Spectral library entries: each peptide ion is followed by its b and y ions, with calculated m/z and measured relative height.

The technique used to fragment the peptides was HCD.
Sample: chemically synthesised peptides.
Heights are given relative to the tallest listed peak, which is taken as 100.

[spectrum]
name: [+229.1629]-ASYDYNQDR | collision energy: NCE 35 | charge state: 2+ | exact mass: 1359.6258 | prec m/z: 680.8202
175.119; 93 = y1
290.146; 5 = y2
388.239; 19 = b2
532.247; 4 = y4
551.303; 14 = b3
666.330; 100 = b4
695.311; 56 = y5
810.338; 7 = y6
829.393; 14 = b5
943.436; 13 = b6
973.401; 9 = y7
1186.521; 16 = b8

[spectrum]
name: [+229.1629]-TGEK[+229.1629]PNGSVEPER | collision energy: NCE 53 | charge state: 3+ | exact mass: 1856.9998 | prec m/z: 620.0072
175.119; 100 = y1
304.162; 4 = y2
331.218; 15 = b1
387.193; 2 = y7++
388.239; 15 = b2
401.214; 67 = y3
437.774; 20 = b4++
517.282; 35 = b3
530.257; 4 = y4
543.321; 9 = b6++
571.832; 8 = b7++
615.348; 8 = b8++
629.325; 2 = y5
773.379; 7 = y7
887.422; 2 = y8
984.474; 8 = y9

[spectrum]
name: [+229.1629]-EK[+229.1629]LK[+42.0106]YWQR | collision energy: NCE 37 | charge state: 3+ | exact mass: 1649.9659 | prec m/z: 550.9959
175.119; 82 = y1
303.178; 8 = y2
358.739; 19 = b2++
359.213; 17 = b1
415.281; 17 = b3++
489.257; 15 = y3
500.334; 100 = b4++
581.865; 89 = b5++
646.887; 23 = y7++
652.320; 23 = y4
674.905; 24 = b6++
716.471; 3 = b2
738.934; 25 = b7++
822.426; 12 = y5
935.510; 10 = y6
999.660; 4 = b4
1162.724; 3 = b5

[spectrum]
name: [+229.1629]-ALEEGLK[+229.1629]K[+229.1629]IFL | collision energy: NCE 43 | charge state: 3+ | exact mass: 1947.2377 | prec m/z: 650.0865
132.102; 12 = y1
301.207; 100 = b1
414.291; 59 = b2
543.334; 73 = b3
553.889; 12 = y5++
600.374; 39 = b7++
638.941; 39 = y7++
672.377; 57 = b4
703.463; 18 = y8++
729.398; 43 = b5
749.512; 35 = y4
767.984; 21 = y9++
824.526; 25 = y10++
842.482; 31 = b6